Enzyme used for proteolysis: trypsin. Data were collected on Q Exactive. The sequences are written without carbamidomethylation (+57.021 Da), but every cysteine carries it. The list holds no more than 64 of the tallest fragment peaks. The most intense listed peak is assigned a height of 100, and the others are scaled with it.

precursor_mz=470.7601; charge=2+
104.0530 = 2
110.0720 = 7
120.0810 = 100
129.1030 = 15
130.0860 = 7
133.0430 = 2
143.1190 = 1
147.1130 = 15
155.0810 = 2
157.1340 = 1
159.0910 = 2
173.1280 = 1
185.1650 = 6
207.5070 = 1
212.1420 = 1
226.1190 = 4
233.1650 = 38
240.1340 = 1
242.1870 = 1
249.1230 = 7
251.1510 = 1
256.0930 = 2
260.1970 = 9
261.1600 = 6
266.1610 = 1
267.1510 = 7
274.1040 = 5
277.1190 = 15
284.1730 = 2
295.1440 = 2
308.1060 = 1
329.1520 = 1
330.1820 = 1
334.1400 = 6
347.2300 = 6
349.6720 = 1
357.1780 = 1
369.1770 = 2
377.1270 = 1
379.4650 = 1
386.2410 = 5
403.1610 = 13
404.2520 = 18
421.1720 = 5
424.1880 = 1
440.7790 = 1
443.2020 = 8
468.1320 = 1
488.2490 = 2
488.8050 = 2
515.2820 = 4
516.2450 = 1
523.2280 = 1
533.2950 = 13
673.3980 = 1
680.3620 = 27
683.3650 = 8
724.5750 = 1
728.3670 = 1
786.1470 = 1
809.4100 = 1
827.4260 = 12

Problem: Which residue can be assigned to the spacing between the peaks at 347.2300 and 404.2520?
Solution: Here the gap is 57.0220, a match for glycine (G) with its residue mass of 57.0215.

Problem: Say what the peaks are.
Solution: y1 (147.1130), y2 (260.1970), y3 (347.2300), y4 (404.2520), y5 (533.2950), y5(2+) (267.1510), y6 (680.3620), y7 (827.4260), b2 (261.1600), y1-H2O (129.1030), y1-NH3 (130.0860), y2-H2O (242.1870), y4-H2O (386.2410), y5-H2O (515.2820), y7-H2O (809.4100), a2 (233.1650), int FE-CO (249.1230), int EGS-H2O (256.0930), int EGS (274.1040), int FE (277.1190), int FF (295.1440), int FEG (334.1400), int FEGS (421.1720), int FFE (424.1880), imm. F (120.0810)

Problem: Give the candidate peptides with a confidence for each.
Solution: IFFEGSIK
Match confidence: very strong

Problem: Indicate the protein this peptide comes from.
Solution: RNA-binding La domain-containing protein (NCU08295, Q7SA91), residues 278 to 285.

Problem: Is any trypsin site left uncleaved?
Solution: Zero missed sites.